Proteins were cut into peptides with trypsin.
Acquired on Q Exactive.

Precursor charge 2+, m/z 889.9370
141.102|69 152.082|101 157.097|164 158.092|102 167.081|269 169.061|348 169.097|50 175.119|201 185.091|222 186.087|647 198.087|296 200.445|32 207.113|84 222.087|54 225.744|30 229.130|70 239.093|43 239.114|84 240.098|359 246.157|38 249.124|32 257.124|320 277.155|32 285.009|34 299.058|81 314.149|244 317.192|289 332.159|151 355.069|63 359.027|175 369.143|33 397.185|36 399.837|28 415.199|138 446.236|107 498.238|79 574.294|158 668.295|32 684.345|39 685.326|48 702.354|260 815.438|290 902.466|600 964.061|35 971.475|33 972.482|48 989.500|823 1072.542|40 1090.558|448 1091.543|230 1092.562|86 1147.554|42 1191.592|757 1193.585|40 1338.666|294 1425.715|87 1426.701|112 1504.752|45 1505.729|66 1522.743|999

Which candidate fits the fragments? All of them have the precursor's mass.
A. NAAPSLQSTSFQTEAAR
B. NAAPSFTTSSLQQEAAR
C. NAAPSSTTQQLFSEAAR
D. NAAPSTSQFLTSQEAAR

Choice B (NAAPSFTTSSLQQEAAR). b and y ion matches: 9 for A, 15 for B, 9 for C and 10 for D.

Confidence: 0.99
What each peak is:
175.119	y1
246.157	y2
317.192	y3
446.236	y4
574.294	y5
702.354	y6
815.438	y7
902.466	y8
989.500	y9
1090.558	y10
1191.592	y11
1338.666	y12
1522.743	y14
186.087	b2
257.124	b3
684.345	y6-18
685.326	y6-17
972.482	y9-17
1072.542	y10-18
1504.752	y14-18
1505.729	y14-17
169.061	b2-17
239.114	b3-18
240.098	b3-17
158.092	a2
229.130	a3
141.102	AP-28 internal
157.097	PS-28 internal
167.081	PS-18 internal
169.097	AP internal
185.091	PS internal
249.124	FT internal
314.149	PSF-18 internal
332.159	PSF internal